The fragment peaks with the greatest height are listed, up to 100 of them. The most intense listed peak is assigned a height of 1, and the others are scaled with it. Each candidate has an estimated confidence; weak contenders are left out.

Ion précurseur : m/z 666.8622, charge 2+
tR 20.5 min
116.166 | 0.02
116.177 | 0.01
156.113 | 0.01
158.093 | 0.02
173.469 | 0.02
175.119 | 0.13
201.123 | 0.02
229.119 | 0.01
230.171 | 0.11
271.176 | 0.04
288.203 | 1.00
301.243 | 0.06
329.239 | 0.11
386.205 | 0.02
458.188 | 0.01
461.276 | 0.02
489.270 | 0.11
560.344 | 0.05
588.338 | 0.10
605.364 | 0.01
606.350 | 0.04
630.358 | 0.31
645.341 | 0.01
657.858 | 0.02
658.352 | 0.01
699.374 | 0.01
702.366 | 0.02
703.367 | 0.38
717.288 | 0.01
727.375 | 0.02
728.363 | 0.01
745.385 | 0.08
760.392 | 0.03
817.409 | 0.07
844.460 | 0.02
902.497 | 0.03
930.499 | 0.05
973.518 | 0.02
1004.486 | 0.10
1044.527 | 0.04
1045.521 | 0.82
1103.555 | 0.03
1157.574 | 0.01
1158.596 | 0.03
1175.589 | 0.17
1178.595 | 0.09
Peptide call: (tmt)-VC(cam)VN(deam)GGIDIR, 99%
Molecular formula: C53[13C]4H98N15[15N]O18S
Calculated monoisotopic mass: 1331.7070 Da
Intensity explained: 87%
Backbone bonds with an ion: 9 of 9
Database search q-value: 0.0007
Source protein: GH16 domain-containing protein (CHLRE_02g115950v5, A0A2K3E3A1)
Organism: Chlamydomonas reinhardtii
Ion assignments: 158.093: y1-NH3; 175.119: y1; 201.123: internal-ID-CO; 229.119: internal-ID; 230.171: tag ion; 271.176: y2-NH3; 288.203: y2; 301.243: a1; 329.239: b1; 386.205: y3-NH3; 461.276: a2; 489.270: b2; 560.344: a3; 588.338: b3; 630.358: y6; 657.858: precursor-H2O(2+); 658.352: precursor-NH3(2+); 703.367: b4; 727.375: y7-H2O; 728.363: y7-NH3; 745.385: y7; 760.392: b5; 817.409: b6; 844.460: y8; 902.497: a7; 930.499: b7; 1004.486: y9; 1045.521: b8; 1158.596: b9

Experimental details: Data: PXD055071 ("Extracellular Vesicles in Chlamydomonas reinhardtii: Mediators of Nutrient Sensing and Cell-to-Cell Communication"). The sample comes from Chlamydomonas reinhardtii. Proteins were cut into peptides with trypsin. The instrument was Orbitrap Fusion, and the fragmentation method was HCD.